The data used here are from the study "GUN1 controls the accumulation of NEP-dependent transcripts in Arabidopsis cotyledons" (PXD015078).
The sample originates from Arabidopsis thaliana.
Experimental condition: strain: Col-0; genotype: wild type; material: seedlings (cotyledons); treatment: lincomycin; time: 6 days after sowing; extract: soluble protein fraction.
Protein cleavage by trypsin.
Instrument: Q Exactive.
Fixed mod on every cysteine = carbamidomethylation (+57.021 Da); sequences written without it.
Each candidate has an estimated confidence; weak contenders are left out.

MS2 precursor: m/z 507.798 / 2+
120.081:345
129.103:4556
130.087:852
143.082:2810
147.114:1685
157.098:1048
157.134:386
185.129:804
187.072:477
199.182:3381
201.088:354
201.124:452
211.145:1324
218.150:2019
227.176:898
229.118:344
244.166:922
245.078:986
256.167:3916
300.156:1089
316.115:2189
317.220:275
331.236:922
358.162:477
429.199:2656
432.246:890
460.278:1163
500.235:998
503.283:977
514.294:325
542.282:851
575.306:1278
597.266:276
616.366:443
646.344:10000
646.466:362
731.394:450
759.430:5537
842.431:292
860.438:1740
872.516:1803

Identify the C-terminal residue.
Residue: lysine (K).

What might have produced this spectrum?
AALIADEIAK (almost certain)

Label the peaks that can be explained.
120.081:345 unassigned
129.103:4556 y1-H2O
130.087:852 y1-NH3
143.082:2810 b2
147.114:1685 y1
157.098:1048 unassigned
157.134:386 int. AL-CO
185.129:804 int. AL
187.072:477 int. AD
199.182:3381 int. LI-CO
201.088:354 unassigned
201.124:452 y2-NH3
211.145:1324 unassigned
218.150:2019 y2
227.176:898 int. LI
229.118:344 unassigned
244.166:922 unassigned
245.078:986 int. DE
256.167:3916 b3
300.156:1089 int. IAD
316.115:2189 int. ADE
317.220:275 unassigned
331.236:922 y3
358.162:477 int. DEI
429.199:2656 int. IADE
432.246:890 unassigned
460.278:1163 y4
500.235:998 unassigned
503.283:977 unassigned
514.294:325 unassigned
542.282:851 unassigned
575.306:1278 y5
597.266:276 unassigned
616.366:443 unassigned
646.344:10000 y6
646.466:362 unassigned
731.394:450 unassigned
759.430:5537 y7
842.431:292 unassigned
860.438:1740 unassigned
872.516:1803 y8

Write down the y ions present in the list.
y1, y2, y3, y4, y5, y6, y7 and y8.

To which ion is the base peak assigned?
Ion y6 is the peak at m/z 646.344: the last 6 residues (ADEIAK), charge 1+.

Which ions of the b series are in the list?
b2 and b3.

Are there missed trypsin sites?
Missed sites: 0.